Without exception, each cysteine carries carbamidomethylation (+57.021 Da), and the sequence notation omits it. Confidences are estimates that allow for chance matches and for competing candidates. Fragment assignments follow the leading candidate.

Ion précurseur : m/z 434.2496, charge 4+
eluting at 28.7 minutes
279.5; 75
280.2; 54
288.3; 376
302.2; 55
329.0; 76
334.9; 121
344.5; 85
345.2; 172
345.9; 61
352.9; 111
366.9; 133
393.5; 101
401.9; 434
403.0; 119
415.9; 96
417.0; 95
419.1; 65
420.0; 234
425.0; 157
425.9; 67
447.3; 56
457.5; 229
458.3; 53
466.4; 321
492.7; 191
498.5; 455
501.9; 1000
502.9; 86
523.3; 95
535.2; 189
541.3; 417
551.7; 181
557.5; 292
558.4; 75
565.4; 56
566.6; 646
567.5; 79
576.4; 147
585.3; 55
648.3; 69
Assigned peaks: 447.3: y4, 576.4: y5, 345.2: y6^2+, 401.9: y7^2+, 466.4: y8^2+, 501.9: y9^2+, 566.6: y10^2+, 498.5: y13^3+, 541.3: y14^3+, 302.2: b5^2+, 366.9: b6^2+, 523.3: b9^2+, 585.3: b5-H2O
Interpretation: LKTPYEAELIETAKK
Certainty: almost certain
Modified residues: none; Chemical formula: C79H132N18O25; Precursor error: +4.7 ppm; Bond coverage: 9 of 14; Protein match: Fructose-bisphosphate aldolase, glycosomal (ALD, P07752); Position in protein: 18-32; Protein's organism: Trypanosoma brucei; Measured neutral mass: 1732.969 Da

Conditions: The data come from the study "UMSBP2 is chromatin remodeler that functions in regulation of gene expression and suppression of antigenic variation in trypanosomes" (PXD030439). The analysed material came from Trypanosoma brucei. Cell lysate passed over TbUMSBP2 affinity column; high-salt eluates separated by SDS-PAGE, bands excised and trypsin-digested; peptides analysed by LC-MS/MS on LTQ Orbitrap. The sample: material: cell lysate; treatment: affinity pull-down with TbUMSBP2 bait; extract: high-salt eluate, SDS-PAGE gel band, tryptic digest. Proteins were proteolysed with trypsin. The spectra come from LTQ Orbitrap, and fragmentation was by CID. Fragment masses are of low resolution, good to about 0.5 m/z.